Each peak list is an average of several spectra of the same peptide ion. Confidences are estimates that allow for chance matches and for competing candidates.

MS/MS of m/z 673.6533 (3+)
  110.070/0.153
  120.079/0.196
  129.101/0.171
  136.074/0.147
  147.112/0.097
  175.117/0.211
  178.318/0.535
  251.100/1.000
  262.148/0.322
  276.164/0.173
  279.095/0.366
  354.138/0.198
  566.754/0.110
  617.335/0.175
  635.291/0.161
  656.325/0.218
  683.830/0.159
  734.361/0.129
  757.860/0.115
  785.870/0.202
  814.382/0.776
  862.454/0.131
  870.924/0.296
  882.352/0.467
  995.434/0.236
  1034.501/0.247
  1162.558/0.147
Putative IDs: {"DYLGGFGFQGDKVTEETR": "99%"}
Molecular formula: C89H131N23O31; Theoretical neutral mass: 2017.9381 Da; Matched intensity: 61%; Source protein: Probable ATP-binding protein YheS (yheS, P63389); Order not shown by the fragments: D1-Y2, G5-F6, G7-F8, G10-D11, T14-E16
Annotation: 120.079: Imm-F, 136.074: Imm-Y, 175.117: y1, 251.100: a2, 276.164: y2, 279.095: b2, 635.291: y5, 683.830: y12^2+, 734.361: y6, 785.870: y14^2+, 814.382: y15^2+, 862.454: y7, 870.924: y16^2+, 1034.501: y9, 1162.558: y10

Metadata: The specimen is from Escherichia coli. Fragmentation type: HCD.